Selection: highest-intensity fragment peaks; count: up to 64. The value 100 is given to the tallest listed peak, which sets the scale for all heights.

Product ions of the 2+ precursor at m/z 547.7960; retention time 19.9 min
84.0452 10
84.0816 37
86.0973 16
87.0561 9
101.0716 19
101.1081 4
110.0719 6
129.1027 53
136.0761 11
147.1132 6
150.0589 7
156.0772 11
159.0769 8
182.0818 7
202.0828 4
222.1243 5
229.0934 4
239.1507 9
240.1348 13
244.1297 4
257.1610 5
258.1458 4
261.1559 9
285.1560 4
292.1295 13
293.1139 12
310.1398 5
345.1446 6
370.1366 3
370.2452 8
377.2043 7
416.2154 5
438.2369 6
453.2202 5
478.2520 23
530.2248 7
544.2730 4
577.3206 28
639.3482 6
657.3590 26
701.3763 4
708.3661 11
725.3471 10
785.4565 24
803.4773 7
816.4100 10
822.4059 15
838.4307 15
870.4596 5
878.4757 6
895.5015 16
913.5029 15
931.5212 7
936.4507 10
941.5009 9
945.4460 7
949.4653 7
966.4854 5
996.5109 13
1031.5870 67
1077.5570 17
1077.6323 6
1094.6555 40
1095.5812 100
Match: KQISAEKQY
Est. probability: 45%
Other possibilities: KQITADKQY (45%)
More than one peptide fits the precursor and some of the fragments.
Measured neutral mass: 1093.577 Da
Assigned peaks (top candidate): 84.0452 is imm E-18, 84.0816 is imm K-17, 86.0973 is imm L/I, 101.0716 is imm Q, 101.1081 is a1, 136.0761 is imm Y, 182.0818 is y1, 239.1507 is b2-18, 240.1348 is b2-17, 257.1610 is b2, 292.1295 is y2-18, 293.1139 is y2-17, 310.1398 is y2, 370.2452 is b3, 416.2154 is internal-SAEK, 438.2369 is y3, 639.3482 is b6-18, 657.3590 is b6, 725.3471 is y6, 785.4565 is b7, 838.4307 is y7, 895.5015 is b8-18, 913.5029 is b8, 949.4653 is y8-17, 966.4854 is y8
Probable co-eluting peptide: ASNNMVTTEK (2+, m/z 547.76): 147.1132 is y1, 159.0769 is b2, 377.2043 is y3, 478.2520 is y4, 577.3206 is y5, 822.4059 is y7, 936.4507 is y8

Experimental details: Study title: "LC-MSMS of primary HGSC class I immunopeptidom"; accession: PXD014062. The biological material was derived from Homo sapiens. Recorded for this sample: material: ovarian tumor tissue; clinical group: high-grade serous ovarian carcinoma; extract: MHC class I immunoprecipitated peptides (W6/32). Take into account that no protease digestion was applied to these peptides. Instrument | Q Exactive HF.